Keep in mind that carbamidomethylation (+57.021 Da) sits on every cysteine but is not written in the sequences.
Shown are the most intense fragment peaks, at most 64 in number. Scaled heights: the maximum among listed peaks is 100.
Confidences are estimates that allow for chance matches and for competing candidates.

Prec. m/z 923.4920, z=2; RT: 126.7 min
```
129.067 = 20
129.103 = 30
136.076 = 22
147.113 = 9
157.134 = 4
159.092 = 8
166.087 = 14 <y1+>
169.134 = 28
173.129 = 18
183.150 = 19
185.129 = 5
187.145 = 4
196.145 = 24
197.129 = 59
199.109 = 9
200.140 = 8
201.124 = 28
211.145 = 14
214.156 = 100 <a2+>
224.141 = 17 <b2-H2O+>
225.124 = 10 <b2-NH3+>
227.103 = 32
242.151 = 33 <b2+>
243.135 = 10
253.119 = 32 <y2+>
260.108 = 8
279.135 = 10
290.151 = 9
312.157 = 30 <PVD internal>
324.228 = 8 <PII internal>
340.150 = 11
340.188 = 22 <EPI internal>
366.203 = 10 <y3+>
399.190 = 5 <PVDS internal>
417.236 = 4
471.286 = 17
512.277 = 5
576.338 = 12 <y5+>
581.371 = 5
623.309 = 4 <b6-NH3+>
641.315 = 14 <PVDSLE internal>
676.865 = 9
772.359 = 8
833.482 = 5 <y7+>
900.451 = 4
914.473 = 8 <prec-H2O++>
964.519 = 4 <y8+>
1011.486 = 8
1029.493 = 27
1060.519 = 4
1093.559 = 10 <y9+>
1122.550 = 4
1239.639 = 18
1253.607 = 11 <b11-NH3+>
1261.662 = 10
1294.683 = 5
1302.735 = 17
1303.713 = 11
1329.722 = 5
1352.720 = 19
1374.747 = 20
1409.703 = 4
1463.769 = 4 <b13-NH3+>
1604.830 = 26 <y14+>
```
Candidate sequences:
  QIPVDSLEMKEPIISF | 99%
Matched intensity: 39% | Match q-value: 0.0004 | From protein: RRM domain-containing protein (NEMVEDRAFT_v1g113484, A7SCN6) | Protein positions: 387-402 | Protein's organism: Nematostella vectensis

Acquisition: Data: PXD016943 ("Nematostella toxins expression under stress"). Species: Nematostella vectensis. Recorded for this sample: material: whole polyps (3 females pooled); strain: North Carolina population; treatment: control (20 °C, normal conditions). The proteins had been digested by trypsin. The peptide ions were fragmented by HCD; the mass spectrometer was Q Exactive.